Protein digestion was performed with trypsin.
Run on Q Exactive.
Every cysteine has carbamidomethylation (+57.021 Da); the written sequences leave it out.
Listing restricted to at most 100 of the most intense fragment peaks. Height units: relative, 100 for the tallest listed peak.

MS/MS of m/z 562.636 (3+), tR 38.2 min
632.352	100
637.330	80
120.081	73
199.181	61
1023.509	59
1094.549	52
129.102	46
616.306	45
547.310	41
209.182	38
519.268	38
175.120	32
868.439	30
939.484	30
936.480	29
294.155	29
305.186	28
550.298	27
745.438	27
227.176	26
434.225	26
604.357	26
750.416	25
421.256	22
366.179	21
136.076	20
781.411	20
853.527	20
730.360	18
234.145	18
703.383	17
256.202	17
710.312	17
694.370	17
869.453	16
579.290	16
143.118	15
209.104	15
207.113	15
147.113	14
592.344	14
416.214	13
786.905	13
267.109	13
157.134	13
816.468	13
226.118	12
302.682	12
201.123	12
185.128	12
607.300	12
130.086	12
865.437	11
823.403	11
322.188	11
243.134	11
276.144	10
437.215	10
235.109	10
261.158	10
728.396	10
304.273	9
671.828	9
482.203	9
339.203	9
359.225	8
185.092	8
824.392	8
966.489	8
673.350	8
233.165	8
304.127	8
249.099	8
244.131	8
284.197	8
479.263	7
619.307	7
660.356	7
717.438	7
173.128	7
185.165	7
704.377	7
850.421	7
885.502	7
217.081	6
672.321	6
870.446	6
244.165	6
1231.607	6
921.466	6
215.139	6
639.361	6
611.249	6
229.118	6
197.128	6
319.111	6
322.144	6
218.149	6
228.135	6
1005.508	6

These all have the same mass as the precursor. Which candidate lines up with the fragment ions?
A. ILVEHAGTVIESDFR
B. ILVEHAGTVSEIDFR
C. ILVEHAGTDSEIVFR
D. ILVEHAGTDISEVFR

D
b and y ions matched to peaks: 13 for A, 14 for B, 15 for C and 17 for D.

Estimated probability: 0.99
Ion assignments:
- immonium F, 120.081
- y1+, 175.120
- a2+, 199.181
- b2+, 227.176
- y2+, 322.188
- internal-VEH, 366.179
- y3+, 421.256
- internal-VEHA, 437.215
- internal-LVEH, 479.263
- y4+, 550.298
- b5+, 592.344
- y11-H2O++, 607.300
- y11++, 616.306
- y5+, 637.330
- y12-H2O++, 671.828
- y12-NH3++, 672.321
- y13++, 730.360
- y6+, 750.416
- y14++, 786.905
- y7+, 865.437
- b9+, 936.480
- y8+, 966.489
- y9-H2O+, 1005.508
- y9+, 1023.509
- y10+, 1094.549
- y11+, 1231.607